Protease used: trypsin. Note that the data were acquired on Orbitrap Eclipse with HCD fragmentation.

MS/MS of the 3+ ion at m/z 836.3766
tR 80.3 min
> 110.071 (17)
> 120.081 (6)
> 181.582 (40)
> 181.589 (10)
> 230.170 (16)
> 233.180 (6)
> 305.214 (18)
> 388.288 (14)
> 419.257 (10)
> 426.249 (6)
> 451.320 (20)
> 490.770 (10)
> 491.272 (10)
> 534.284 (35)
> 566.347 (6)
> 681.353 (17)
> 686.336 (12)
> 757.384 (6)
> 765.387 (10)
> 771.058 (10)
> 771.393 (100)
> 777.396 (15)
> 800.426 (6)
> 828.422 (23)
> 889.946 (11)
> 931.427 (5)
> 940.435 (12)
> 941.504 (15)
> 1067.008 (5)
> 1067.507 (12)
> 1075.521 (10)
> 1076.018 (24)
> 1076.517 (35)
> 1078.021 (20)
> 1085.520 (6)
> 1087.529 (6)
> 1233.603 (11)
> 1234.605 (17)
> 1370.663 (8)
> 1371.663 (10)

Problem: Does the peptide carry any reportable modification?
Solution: Yes, the peptide is modified: a TMTpro tag on the N-terminus, phosphorylation on S7, phosphorylation on S8 and a TMTpro tag on K14.

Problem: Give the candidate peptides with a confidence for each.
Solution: (+304.21)-NDFFLHS(+79.97)S(+79.97)DEERDK(+304.21)
Confidence: secure
Next best: n/a

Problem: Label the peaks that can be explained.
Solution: 110.071 is Imm-H, 120.081 is Imm-F, 305.214 is intact tag, 419.257 is b1, 426.249 is y4++, 451.320 is y1, 490.770 is y5++, 491.272 is y5++ iso1, 534.284 is b2, 566.347 is y2, 681.353 is b3, 800.426 is a4, 828.422 is b4, 941.504 is b5

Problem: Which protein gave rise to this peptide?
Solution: Sentrin-specific protease 1 (PF3D7_1233900, Q8I583), residues 433 to 446.

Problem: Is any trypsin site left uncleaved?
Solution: 1 missed: after R12.

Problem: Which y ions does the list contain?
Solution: y1, y2, y4 and y5.